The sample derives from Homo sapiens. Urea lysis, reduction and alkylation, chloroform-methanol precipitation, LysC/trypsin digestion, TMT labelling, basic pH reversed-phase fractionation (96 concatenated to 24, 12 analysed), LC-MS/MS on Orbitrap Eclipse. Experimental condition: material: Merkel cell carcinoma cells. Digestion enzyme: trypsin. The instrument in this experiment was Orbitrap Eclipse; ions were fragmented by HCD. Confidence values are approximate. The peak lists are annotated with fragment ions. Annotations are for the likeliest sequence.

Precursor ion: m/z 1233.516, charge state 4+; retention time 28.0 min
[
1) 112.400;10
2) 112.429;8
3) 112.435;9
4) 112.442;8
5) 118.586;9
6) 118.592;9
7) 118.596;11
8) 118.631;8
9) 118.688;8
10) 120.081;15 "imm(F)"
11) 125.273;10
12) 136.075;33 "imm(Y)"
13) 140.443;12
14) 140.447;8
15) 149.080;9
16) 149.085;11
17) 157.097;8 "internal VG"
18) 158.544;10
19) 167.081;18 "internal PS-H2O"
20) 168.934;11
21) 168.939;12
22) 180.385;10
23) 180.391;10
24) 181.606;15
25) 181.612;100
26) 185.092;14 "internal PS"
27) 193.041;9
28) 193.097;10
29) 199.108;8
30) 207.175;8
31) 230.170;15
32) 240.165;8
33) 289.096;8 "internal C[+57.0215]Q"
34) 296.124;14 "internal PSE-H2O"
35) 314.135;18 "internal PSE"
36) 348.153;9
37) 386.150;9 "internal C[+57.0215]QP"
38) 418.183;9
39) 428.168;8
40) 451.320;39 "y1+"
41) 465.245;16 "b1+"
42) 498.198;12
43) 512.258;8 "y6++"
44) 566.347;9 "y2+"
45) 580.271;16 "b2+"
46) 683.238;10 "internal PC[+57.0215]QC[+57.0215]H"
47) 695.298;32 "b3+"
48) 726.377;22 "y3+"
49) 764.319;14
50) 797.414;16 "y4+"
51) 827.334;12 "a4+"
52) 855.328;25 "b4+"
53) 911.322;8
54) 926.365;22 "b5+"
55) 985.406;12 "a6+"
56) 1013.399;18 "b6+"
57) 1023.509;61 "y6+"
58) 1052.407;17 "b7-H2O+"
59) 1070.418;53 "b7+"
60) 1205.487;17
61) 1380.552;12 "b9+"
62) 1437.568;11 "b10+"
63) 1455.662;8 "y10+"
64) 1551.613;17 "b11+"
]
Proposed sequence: [+304.2071]-C[+57.0215]DDC[+57.0215]ASGYFGNPSEVGGSC[+57.0215]QPC[+57.0215]QC[+57.0215]HNNIDTTDPEAC[+57.0215]DK[+304.2071] (confidence 0.90)
Mods: a TMTpro tag on the N-terminus, carbamidomethylation on C1, carbamidomethylation on C4, carbamidomethylation on C19, carbamidomethylation on C22, carbamidomethylation on C24, carbamidomethylation on C36 and a TMTpro tag on K38 | Calculated mass: 4930.0225 Da | Bond coverage: 16 of 37 | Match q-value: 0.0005 | Species: Homo sapiens | Stretches of unproven order: Y8-F9, P12-I28, D29-D32, P33-E34